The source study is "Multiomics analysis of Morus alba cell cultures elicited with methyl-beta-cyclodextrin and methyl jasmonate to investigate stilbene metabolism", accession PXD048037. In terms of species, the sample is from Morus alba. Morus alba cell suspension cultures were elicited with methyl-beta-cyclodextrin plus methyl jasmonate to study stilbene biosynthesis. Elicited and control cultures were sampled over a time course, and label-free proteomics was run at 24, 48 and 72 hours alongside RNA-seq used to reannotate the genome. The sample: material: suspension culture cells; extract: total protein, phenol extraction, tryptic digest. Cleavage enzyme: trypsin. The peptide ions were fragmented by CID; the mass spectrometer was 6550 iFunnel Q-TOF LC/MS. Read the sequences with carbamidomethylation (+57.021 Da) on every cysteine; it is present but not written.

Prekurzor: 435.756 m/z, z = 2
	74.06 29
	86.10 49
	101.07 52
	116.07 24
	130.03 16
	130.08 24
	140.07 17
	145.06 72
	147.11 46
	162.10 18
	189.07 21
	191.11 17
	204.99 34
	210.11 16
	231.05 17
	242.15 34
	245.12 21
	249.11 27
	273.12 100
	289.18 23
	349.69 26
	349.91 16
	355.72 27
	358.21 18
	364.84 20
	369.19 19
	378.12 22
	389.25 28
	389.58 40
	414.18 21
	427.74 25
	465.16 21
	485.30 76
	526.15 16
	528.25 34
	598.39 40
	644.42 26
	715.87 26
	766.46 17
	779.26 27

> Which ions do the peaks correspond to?
y_1 (147.11); y_4 (485.30); y_5 (598.39); b_2 (145.06); b_3 (273.12); a_3 (245.12); immonium L/I (86.10); immonium Q (101.07)

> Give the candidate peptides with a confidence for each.
SGQLPIQK - strong, 95%

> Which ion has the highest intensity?
The peak at m/z 273.12 comes from b_3, that is, the first 3 residues (SGQ), charge 1+.